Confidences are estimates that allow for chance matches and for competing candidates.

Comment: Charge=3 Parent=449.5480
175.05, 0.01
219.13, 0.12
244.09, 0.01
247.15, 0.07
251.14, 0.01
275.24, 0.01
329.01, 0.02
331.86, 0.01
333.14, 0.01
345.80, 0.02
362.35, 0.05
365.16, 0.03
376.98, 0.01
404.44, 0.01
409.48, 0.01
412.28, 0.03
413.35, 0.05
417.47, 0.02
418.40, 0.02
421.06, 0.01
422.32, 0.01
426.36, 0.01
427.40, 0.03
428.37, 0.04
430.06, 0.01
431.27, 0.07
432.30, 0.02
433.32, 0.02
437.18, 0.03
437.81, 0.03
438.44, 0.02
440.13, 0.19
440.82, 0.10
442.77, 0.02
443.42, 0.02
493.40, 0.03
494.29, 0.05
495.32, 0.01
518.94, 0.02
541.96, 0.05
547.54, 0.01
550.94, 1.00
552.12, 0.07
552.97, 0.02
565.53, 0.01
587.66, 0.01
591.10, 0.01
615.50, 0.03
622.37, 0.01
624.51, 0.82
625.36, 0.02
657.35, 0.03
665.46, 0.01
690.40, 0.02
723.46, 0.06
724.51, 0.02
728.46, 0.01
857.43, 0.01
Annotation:
- 365.16: y3 +M[+15.9949]AK
- 494.29: y4 +E
- 657.35: y5 +Y
- 493.40: y8²⁺ +KEA
- 550.94: y9²⁺ +D
- 624.51: y10²⁺ +F
- 247.15: b2 +VF
- 362.35: b3 +D
- 345.80: b6²⁺ +KEA
- 427.40: b7²⁺ +Y
- 219.13: a2
- 495.32: y4+i
Proposed sequence: VFDKEAYEM[+15.9949]AK, secure, 99%
Modifications: oxidation on M9 | Elemental formula: C60H91N13O20S | Share of listed intensity explained: 64% | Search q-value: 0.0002 | Source protein: ATP-dependent 6-phosphofructokinase (pfkA, Q180P4) | Residues: 305-315 | Species: Clostridioides difficile

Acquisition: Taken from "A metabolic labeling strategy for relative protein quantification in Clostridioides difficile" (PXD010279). Sample origin: Clostridioides difficile 630. Sample details: strain: 630Δerm; material: cells; extract: cytosolic protein fraction; medium: brain heart infusion (BHI) complex medium; time: late exponential phase; internal standard: 15N-labelled cells grown on 15N-CDCM. The sample was digested using trypsin. The mass spectrometer used was LTQ Orbitrap Velos, with CID as the fragmentation method. MS2 resolution: low (0.5 m/z tolerance).